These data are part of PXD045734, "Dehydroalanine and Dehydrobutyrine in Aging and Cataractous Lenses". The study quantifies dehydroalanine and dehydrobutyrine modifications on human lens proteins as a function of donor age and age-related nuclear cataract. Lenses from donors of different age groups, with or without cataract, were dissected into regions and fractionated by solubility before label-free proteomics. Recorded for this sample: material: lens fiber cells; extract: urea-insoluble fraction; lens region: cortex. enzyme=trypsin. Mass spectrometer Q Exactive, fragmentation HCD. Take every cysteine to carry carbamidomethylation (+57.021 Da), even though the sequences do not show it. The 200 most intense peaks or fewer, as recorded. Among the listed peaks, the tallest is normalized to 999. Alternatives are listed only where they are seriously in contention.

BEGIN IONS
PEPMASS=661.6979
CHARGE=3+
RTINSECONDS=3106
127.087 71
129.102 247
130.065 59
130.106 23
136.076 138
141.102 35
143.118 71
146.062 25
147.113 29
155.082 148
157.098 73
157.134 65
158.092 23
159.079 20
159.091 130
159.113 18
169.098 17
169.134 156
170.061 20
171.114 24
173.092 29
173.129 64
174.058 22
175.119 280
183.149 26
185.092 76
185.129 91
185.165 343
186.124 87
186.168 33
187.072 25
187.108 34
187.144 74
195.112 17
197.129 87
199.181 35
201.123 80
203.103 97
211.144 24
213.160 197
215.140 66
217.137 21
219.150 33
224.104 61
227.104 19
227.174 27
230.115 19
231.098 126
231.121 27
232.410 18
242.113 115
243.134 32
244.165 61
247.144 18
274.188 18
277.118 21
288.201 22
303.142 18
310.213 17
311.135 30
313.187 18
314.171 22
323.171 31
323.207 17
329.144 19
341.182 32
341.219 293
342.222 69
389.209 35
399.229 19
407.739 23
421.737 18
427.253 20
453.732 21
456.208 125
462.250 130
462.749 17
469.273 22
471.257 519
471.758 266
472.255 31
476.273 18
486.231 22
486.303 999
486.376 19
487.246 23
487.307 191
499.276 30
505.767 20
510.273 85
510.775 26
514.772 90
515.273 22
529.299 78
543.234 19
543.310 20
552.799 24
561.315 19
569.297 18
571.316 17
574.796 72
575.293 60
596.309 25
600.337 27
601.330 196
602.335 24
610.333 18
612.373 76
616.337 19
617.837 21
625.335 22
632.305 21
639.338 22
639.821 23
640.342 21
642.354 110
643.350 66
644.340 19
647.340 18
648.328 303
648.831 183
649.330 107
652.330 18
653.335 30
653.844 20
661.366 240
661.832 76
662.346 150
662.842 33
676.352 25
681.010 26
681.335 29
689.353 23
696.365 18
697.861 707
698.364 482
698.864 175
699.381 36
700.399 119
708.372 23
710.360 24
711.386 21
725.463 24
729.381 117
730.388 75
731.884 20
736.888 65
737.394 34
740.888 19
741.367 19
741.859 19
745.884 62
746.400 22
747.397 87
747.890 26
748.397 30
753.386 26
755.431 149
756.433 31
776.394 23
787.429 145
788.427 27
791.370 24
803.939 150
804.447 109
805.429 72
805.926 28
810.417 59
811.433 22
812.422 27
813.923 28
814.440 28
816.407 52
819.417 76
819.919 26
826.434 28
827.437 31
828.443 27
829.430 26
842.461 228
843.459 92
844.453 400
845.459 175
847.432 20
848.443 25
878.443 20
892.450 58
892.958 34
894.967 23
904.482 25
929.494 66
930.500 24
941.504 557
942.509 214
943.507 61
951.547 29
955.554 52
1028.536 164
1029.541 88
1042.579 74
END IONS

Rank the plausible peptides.
TEGKIAELLSPGSVDPLTR, 99%

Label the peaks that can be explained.
127.09 [internal PG-CO] | 155.08 [internal PG] | 157.10 [internal SP-CO] | 157.13 [internal IA-CO] | 158.09 [y1-NH3] | 159.11 [internal SV-CO] | 169.10 [internal SV-H2O] | 173.13 [internal LS-CO] | 175.12 [y1] | 183.15 [internal PL-CO] | 185.09 [internal SP] | 185.13 [internal IA] | 186.12 [y3-H2O^2] | 187.07 [internal EG] | 187.11 [internal SV] | 187.14 [internal LT-CO] | 197.13 [internal LT-H2O] | 199.18 [internal LL-CO] | 201.12 [internal LS] | 203.10 [a2] | 211.14 [internal PL] | 215.14 [internal LT] | 224.10 [internal SPG-H2O] | 227.17 [internal LL] | 231.10 [b2] | 242.11 [internal SPG] | 243.13 [internal EL] | 314.17 [internal IAE] | 329.14 [internal SPGS] | 341.18 [internal PGSV] | 421.74 [b8^2] | 427.25 [internal IAEL] | 456.21 [internal PGSVD] | 462.25 [y9-H2O^2] | 462.75 [y9-H2O^2 13C] | 469.27 [y4-NH3] | 471.26 [y9^2] | 471.76 [y9^2 13C] | 486.30 [y4] | 487.31 [y4 13C] | 505.77 [y10-H2O^2] | 514.77 [y10^2] | 515.27 [y10^2 13C] | 529.30 [b5] | 561.32 [b11-H2O^2] | 571.32 [y11^2] | 600.34 [b6] | 601.33 [y5] | 602.34 [y5 13C] | 700.40 [y6] | 729.38 [b7] | 730.39 [b7 13C] | 740.89 [b15-NH3^2] | 787.43 [y7] | 788.43 [y7 13C] | 842.46 [b8] | 843.46 [b8 13C] | 844.45 [y8] | 845.46 [y8 13C] | 941.50 [y9] | 942.51 [y9 13C] | 943.51 [y9 13C2] | 955.55 [b9] | 1028.54 [y10] | 1029.54 [y10 13C] | 1042.58 [b10]

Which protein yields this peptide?
Serpin B6 (SERPINB6, P35237), residues 142 to 160.